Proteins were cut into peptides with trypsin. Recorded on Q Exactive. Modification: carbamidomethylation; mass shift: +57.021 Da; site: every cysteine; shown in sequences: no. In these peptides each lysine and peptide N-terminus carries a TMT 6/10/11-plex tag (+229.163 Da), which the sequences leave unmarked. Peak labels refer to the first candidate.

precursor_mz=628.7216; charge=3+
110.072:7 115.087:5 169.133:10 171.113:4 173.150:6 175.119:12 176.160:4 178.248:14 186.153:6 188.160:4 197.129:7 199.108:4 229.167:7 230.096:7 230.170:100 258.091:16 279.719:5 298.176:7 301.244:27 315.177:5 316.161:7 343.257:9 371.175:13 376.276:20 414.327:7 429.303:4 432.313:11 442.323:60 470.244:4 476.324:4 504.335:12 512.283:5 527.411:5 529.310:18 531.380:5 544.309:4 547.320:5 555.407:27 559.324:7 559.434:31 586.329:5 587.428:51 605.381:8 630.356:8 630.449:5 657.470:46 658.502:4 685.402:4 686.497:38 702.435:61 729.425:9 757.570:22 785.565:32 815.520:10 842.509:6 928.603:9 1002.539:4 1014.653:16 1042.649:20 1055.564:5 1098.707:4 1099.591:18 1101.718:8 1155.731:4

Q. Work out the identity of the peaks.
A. y1+ 175.119; y5+ 529.310; y6+ 630.356; y7+ 729.425; y8+ 842.509; y9+ 1002.539; y10+ 1099.591; b1+ 587.428; b2+ 686.497; b3+ 785.565; b5+ 1042.649; b6+ 1155.731; y3-H2O+ 315.177; y3-NH3+ 316.161; y5-NH3+ 512.283; a1+ 559.434; a2+ 658.502; a3+ 757.570; a5+ 1014.653; internal-VTP 298.176; internal-PCL 371.175; internal-VPCL 470.244; intact tag 230.170

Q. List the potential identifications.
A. KVVPCLVTPVTGR
Match confidence: secure

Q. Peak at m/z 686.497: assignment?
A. The peak at m/z 686.497 is the ion b2+, which here means the first 2 residues (KV), charge 1+.

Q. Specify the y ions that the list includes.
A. y1, y5, y6, y7, y8, y9 and y10.

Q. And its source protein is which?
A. Filamin-B (FLNB, O75369), residues 987 to 999.